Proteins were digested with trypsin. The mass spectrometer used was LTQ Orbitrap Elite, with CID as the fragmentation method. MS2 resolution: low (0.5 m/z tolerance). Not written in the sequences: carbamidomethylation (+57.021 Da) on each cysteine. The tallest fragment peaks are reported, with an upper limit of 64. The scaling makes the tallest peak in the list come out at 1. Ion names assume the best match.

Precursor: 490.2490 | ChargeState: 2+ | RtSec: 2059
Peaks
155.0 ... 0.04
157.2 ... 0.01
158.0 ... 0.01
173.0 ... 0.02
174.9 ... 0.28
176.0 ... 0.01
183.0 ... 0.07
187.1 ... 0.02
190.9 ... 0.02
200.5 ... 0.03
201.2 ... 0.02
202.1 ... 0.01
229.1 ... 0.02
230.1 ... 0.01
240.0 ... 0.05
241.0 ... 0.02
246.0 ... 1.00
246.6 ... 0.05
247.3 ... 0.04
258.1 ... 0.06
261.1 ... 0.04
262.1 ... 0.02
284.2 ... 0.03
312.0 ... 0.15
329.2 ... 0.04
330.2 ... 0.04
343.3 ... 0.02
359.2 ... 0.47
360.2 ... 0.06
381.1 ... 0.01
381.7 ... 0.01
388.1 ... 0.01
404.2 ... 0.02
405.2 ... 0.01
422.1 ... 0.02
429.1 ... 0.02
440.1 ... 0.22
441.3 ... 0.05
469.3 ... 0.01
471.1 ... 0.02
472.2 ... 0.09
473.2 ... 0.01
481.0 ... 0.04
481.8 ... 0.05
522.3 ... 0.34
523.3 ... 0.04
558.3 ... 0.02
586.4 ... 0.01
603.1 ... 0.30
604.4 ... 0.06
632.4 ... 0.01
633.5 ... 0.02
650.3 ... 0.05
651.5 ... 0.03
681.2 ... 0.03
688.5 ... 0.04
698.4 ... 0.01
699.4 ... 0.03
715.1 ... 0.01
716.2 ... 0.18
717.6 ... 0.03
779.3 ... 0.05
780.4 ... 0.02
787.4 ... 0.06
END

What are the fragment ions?
174.9 -> y1 +R, 246.0 -> y2 +A, 359.2 -> y3 +I, 522.3 -> y4 +Y, 650.3 -> y5 +Q, 779.3 -> y6 +E, 330.2 -> b3 +EAE, 229.1 -> y2-NH3, 183.0 -> b2-H2O, 312.0 -> b3-H2O, 440.1 -> b4-H2O, 603.1 -> b5-H2O, 716.2 -> b6-H2O, 787.4 -> b7-H2O, 360.2 -> y3 isotope, 441.3 -> b4-H2O isotope, 523.3 -> y4 isotope, 780.4 -> y6 isotope

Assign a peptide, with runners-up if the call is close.
EAEQYIAR, 99%